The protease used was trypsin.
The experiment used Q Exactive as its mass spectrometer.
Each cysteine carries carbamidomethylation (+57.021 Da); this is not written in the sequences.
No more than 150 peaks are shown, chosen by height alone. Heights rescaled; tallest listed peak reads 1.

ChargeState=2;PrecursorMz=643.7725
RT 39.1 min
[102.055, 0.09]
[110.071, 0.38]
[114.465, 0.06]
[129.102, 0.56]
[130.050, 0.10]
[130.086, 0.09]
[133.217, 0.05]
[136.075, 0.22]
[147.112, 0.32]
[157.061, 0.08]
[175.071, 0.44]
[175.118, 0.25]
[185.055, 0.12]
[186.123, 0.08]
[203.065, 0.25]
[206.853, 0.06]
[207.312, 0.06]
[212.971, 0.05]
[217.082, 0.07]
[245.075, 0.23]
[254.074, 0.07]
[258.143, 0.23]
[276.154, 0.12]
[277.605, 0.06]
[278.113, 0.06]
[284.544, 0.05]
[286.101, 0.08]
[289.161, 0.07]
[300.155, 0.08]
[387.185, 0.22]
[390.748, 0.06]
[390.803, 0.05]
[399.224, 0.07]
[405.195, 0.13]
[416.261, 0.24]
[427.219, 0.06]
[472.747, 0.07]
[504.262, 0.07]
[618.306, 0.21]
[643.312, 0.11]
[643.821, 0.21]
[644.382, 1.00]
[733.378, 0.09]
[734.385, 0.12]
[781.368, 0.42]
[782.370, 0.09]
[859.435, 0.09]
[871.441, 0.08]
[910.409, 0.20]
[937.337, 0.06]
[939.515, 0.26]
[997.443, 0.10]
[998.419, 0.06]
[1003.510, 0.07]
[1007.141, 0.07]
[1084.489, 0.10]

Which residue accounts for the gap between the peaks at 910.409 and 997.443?
Taking the difference yields 87.034, in agreement with serine (S), residue mass 87.032.

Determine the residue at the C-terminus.
The residue is lysine (K).

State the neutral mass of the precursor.
Using (m/z − 1.00728) × 2, the mass is 1285.530 Da.

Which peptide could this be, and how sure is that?
DSSSEYNVEEK
Chance of being right: 0.99
Other possibilities: n/a

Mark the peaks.
147.112 [y1]; 276.154 [y2]; 405.195 [y3]; 504.262 [y4]; 618.306 [y5]; 781.368 [y6]; 910.409 [y7]; 997.443 [y8]; 203.065 [b2]; 129.102 [y1-H2O]; 130.086 [y1-NH3]; 258.143 [y2-H2O]; 387.185 [y3-H2O]; 185.055 [b2-H2O]; 175.071 [a2]; 217.082 [int SE]; 278.113 [int YN]; 102.055 [immonium E]; 136.075 [immonium Y]; 782.370 [y6 M+1]

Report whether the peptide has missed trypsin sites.
Missed cleavages: none.

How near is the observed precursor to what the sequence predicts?
Theoretical m/z 643.7728; mass error -0.4 ppm.

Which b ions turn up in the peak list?
b2.